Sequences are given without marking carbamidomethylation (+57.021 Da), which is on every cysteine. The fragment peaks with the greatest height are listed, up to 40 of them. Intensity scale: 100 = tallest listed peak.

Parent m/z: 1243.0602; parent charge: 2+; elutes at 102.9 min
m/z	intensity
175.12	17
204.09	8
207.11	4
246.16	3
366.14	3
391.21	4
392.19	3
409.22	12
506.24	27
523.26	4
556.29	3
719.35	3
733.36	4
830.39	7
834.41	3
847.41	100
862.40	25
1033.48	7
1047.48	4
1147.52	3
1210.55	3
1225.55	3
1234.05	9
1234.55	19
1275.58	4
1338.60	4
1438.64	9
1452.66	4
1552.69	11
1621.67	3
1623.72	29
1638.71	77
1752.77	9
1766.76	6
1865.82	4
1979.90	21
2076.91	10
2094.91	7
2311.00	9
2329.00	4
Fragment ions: y6 847.41; b14 1638.71; y13 1623.72; b4 506.24; b7 862.40; y16 1979.90; parent-17(2+) 1234.55; y1 175.12; y3 409.22; y12 1552.69; b17 2076.91; y11 1438.64; parent-18(2+) 1234.05; y14 1752.77; b19 2311.00; y8 1033.48; y17 2094.91; y6-17 830.39; b15 1766.76; b11 1338.60; y10 1275.58; b9 1047.48; b6 733.36; a2 207.11; b12 1452.66; y15 1865.82; b3 391.21; y4 556.29; b10 1210.55; y3-17 392.19; y9 1147.52; a7 834.41; y5 719.35; b14-17 1621.67; y2 246.16
Interpretation: AYRDNLEANYQNADQYFYAR
Assignment confidence: 0.99
Modified residues: none | Chemical formula: C110H153N31O36 | Calculated mass: 2484.1095 Da | Mass error: -1.4 ppm | Cleavages seen: 16 of 19 | Neutral mass: 2484.106 Da

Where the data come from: Proteins were digested with trypsin. Spectra were acquired on Q Exactive Plus.